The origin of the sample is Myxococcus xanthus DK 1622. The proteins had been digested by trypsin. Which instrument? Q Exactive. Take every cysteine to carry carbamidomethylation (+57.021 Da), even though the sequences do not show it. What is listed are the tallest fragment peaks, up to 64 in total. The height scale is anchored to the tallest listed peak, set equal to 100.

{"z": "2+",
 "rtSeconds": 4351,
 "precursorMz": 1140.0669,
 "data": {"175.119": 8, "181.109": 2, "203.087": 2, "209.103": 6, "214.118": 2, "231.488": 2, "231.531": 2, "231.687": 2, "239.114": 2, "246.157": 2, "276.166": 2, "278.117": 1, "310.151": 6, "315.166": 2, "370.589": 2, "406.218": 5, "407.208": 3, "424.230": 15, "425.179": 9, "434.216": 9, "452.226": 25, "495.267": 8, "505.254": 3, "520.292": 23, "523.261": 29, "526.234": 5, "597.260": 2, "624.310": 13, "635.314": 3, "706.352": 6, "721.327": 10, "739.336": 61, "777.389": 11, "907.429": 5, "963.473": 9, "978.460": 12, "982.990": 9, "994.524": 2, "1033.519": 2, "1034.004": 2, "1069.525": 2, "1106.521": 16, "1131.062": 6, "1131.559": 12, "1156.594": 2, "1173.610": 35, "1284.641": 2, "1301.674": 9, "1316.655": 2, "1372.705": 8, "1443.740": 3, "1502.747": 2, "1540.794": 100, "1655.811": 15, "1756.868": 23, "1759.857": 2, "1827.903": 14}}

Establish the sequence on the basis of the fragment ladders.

For the precursor at m/z 1140.0669 in charge state 2+, the neutral mass is 2278.119 Da.

y series, C-terminal residue first, counted from water plus a proton (19.018):
y1 175.119: +156.101 = R
y2 276.166: +101.047 = T
y3 407.208: +131.042 = M
y4 520.292: +113.084 = L/I
y5 635.314: +115.022 = D
y6 706.352: +71.038 = A
y7 777.389: +71.037 = A
y8 963.473: +186.084 = W
y10 1173.610: +210.137 = a gap, perhaps L/I + P
y11 1301.674: +128.064 = Q
y12 1372.705: +71.031 = A
y13 1443.740: +71.035 = A
y14 1540.794: +97.054 = P
y15 1655.811: +115.017 = D
y16 1756.868: +101.057 = T
y17 1827.903: +71.035 = A
Delta (MH+ - last y): 451.22 = a gap that this step does not resolve

From the N-terminus, the b series, with one proton (1.007) as its origin:
b 214.118: +213.111 = a gap, perhaps G + R, or N + V
b 315.166: +101.048 = T
b 452.226: +137.060 = H
b 523.261: +71.035 = A
b 624.310: +101.049 = T
b 739.336: +115.026 = D
b 907.429: +168.093 = a gap, perhaps A + P
b 978.460: +71.031 = A
b 1106.521: +128.061 = Q
b 1316.655: +210.134 = a gap, perhaps L/I + P
b 1502.747: +186.092 = W
b 1759.857: +257.110 = a gap, perhaps A + W, or E + Q

So far the sequence reads <gap 213.111>THATDPAAQ<gap 210.134>WAADLMTR, with masses in place of the unread parts. Any L could be I.

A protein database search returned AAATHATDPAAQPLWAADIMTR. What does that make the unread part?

The gap of 213.111 is AAA, calculated 213.111.
The gap of 210.134 is PL, calculated 210.137.
The whole peptide comes to 2278.116 Da, against 2278.119 measured.

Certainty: very high, 99%
Fragment matches: [(175.119, "y1"), (181.109, "int(HA-CO)"), (209.103, "int(HA)"), (214.118, "b3"), (239.114, "int(TH)"), (276.166, "y2"), (310.151, "int(ATH)"), (315.166, "b4"), (407.208, "y3"), (424.230, "a5"), (425.179, "int(HATD)"), (434.216, "b5-H2O"), (452.226, "b5"), (495.267, "a6"), (505.254, "b6-H2O"), (520.292, "y4"), (523.261, "b6"), (624.310, "b7"), (635.314, "y5"), (706.352, "y6"), (721.327, "b8-H2O"), (739.336, "b8"), (777.389, "y7"), (907.429, "b10"), (963.473, "y8"), (978.460, "b11"), (982.990, "y18^2"), (1033.519, "y19^2"), (1106.521, "b12"), (1131.062, "parent-H2O^2"), (1131.559, "parent-NH3^2"), (1156.594, "y10-NH3"), (1173.610, "y10"), (1284.641, "y11-NH3"), (1301.674, "y11"), (1316.655, "b14"), (1372.705, "y12"), (1443.740, "y13"), (1502.747, "b15"), (1540.794, "y14"), (1655.811, "y15"), (1756.868, "y16"), (1759.857, "b18"), (1827.903, "y17")]